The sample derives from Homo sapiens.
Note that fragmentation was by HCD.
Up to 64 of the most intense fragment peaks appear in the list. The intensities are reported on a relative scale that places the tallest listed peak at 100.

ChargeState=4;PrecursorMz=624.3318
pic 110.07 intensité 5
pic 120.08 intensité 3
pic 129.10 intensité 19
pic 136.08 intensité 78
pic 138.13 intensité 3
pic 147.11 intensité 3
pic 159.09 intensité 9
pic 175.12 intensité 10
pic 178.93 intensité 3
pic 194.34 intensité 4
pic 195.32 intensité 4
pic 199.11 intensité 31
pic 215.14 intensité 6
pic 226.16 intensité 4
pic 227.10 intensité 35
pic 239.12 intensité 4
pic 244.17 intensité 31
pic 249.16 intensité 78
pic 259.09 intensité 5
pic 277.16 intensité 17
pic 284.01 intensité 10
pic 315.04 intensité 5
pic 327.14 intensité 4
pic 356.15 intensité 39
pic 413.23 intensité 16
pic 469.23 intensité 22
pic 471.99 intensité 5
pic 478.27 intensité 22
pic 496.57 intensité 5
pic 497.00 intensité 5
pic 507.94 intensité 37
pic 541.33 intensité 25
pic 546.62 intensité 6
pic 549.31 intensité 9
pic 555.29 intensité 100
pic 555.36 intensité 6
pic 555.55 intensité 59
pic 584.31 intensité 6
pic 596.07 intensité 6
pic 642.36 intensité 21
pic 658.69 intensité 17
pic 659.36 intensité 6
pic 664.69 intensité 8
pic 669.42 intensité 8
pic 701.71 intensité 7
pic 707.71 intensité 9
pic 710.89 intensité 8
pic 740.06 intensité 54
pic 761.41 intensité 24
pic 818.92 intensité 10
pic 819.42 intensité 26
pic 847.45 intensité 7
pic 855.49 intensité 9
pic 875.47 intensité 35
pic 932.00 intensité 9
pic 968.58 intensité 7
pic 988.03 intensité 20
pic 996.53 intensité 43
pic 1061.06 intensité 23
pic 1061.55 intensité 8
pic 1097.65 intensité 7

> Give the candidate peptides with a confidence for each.
LYPEEILDTHWELWKKTHR, 99%

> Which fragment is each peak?
555.29,y17(4+)
136.08,Y immonium
249.16,a2
555.55,y17(4+) M+1
740.06,y17(3+)
996.53,y15(2+)
356.15,int PEE
507.94,y11(3+)
875.47,y13(2+)
227.10,int PE
199.11,int PE-CO
541.33,y4
761.41,y11(2+)
1061.06,y16(2+)
469.23,int PEEI
642.36,y9(2+)
988.03,y15-NH3(2+)
277.16,b2
413.23,y3
175.12,y1
818.92,y12(2+)
549.31,y8(2+)
932.00,y14(2+)
855.49,y6
159.09,W immonium
707.71,y16(3+)
664.69,y15(3+)
710.89,y10(2+)
669.42,y5
968.58,y7
259.09,int EE
110.07,H immonium
239.12,int TH